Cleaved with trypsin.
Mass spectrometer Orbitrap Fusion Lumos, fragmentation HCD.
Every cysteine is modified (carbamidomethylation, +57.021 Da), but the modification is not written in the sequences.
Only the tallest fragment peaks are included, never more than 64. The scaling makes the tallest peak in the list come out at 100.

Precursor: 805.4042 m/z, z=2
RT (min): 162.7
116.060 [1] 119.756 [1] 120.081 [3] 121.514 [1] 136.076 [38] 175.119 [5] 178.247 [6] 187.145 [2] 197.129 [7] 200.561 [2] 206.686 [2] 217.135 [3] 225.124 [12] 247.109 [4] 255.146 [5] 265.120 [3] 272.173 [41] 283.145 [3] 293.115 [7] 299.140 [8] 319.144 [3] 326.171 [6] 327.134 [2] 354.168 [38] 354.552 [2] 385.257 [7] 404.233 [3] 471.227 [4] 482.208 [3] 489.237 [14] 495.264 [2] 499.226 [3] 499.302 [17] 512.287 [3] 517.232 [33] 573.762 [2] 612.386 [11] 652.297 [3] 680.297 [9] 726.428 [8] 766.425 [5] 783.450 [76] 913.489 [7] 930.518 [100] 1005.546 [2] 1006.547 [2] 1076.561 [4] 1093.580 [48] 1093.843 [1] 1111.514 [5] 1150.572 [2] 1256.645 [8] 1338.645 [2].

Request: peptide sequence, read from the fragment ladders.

The precursor appears at m/z 805.4042 with charge 2+; its neutral mass is 1608.794 Da.

Reading the y ions from the C-terminus, with water plus a proton (19.018) as the start:
y1 175.119: +156.101 = R
y2 272.173: +97.054 = P
y3 385.257: +113.084 = L/I
y4 499.302: +114.045 = N
y5 612.386: +113.084 = L/I
y6 726.428: +114.042 = N
y7 783.450: +57.022 = G
y8 930.518: +147.068 = F
y9 1093.580: +163.062 = Y
y10 1256.645: +163.065 = Y
Step from the final y ion to the whole peptide (MH+): 353.16 = an unassigned stretch

From the N-terminus, the b series, with one proton (1.007) as its origin:
b ion 225.124: +224.117 = an unassigned stretch
b ion 354.168: +129.044 = E
b ion 517.232: +163.064 = Y
b ion 680.297: +163.065 = Y
b ion 1111.514: +431.217 = an unassigned stretch
b ion 1338.645: +227.131 = possibly A + R, or L/I + N, or Q + V
How far from the last b ion to MH+ minus water? 253.15 = possibly P + R

That gives [gap 224.117]EYYFGNLNLPR; these steps do not settle the rest. I and L are not distinguished.

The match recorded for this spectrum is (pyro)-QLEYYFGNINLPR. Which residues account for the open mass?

224.117 Da is (pyro)-QL, whose residues add up to 224.116.
Total: 1608.794 Da calculated, 1608.794 Da from the precursor.

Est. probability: 99%
Identified fragments:
ion	m/z
y1 +R	175.119
y2 +P	272.173
y3 +L	385.257
y4 +N	499.302
y5 +I	612.386
y6 +N	726.428
y7 +G	783.450
y8 +F	930.518
y9 +Y	1093.580
y10 +Y	1256.645
b2 +(pyro)-QL	225.124
b3 +E	354.168
b4 +Y	517.232
b5 +Y	680.297
b9	1111.514
b11 +NL	1338.645
y2-17	255.146
y7-17	766.425
y8-17	913.489
y9-17	1076.561
b4-18	499.226
a2	197.129
a3	326.171
a4	489.237
a5	652.297
int(EY-28)	265.120
int(EY)	293.115
int(YY-28)	299.140
int(FGN)	319.144
int(YY)	327.134
int(YFGN)	482.208
imm. F	120.081
imm. Y	136.076